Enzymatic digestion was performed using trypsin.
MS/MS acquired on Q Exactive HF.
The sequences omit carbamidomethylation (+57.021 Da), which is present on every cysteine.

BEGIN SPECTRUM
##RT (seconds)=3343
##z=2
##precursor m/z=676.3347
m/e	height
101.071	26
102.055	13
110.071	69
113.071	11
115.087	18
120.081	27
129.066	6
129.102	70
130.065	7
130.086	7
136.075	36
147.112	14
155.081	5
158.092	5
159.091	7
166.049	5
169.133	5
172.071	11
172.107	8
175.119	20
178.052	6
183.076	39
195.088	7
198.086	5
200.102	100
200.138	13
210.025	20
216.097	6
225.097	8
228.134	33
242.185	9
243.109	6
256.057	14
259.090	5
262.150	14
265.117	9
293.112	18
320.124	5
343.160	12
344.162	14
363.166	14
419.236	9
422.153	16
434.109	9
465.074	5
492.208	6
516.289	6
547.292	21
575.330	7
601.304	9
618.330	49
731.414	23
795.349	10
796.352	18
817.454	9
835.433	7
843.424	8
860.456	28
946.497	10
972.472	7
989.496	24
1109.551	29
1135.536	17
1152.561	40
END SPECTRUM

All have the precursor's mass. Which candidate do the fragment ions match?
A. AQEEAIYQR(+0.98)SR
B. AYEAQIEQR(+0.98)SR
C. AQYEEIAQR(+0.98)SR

Answer: C

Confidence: highly likely, 90%
Assigned peaks:
m/z 101.071: Imm-Q
m/z 102.055: Imm-E
m/z 136.075: Imm-Y
m/z 158.092: y1-NH3
m/z 172.107: a2
m/z 175.119: y1
m/z 183.076: b2-NH3
m/z 200.102: b2
m/z 259.090: int. EE
m/z 262.150: y2
m/z 265.117: int. YE-CO
m/z 293.112: int. YE
m/z 363.166: b3
m/z 419.236: y3
m/z 422.153: int. YEE
m/z 492.208: b4
m/z 547.292: y4
m/z 601.304: y5-NH3
m/z 618.330: y5
m/z 731.414: y6
m/z 843.424: y7-NH3
m/z 860.456: y7
m/z 972.472: y8-NH3
m/z 989.496: y8
m/z 1135.536: y9-NH3
m/z 1152.561: y9